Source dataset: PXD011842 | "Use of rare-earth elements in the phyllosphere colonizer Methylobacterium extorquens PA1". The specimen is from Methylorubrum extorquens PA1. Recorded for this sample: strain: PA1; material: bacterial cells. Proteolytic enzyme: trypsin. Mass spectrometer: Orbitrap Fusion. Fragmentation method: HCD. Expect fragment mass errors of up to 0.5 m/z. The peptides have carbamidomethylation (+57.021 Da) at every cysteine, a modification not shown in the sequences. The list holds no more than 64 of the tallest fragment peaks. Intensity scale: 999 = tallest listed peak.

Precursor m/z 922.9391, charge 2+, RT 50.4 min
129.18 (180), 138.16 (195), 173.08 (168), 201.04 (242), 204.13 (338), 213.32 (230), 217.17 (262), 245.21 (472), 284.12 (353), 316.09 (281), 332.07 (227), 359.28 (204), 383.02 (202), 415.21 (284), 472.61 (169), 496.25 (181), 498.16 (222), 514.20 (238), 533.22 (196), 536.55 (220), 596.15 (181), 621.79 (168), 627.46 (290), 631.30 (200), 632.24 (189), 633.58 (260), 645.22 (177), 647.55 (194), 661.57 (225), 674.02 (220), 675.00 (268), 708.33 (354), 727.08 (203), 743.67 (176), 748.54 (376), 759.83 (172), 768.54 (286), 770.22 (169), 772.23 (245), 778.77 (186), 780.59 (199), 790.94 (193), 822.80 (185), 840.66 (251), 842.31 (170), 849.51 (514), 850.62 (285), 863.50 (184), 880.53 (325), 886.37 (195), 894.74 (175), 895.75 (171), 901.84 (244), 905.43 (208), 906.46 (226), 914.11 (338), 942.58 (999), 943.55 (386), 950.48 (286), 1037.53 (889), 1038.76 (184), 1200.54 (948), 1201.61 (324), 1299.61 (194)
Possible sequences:
1. LMAETVYSSDSQSSLAR (99%)
Molecular formula: C76H125N21O30S | Monoisotopic mass: 1843.8622 Da | Mass error: +0.8 ppm | Backbone bonds with an ion: 10 of 16 | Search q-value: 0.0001
Fragment ions: 217.17 [a_2], 245.21 [b_2], 316.09 [b_3], 359.28 [y_3], 533.22 [y_5], 645.22 [b_6], 748.54 [y_7], 863.50 [y_8], 914.11 [precursor-H2O++], 950.48 [y_9], 1037.53 [y_10], 1200.54 [y_11], 1201.61 [y_11 13C], 1299.61 [y_12]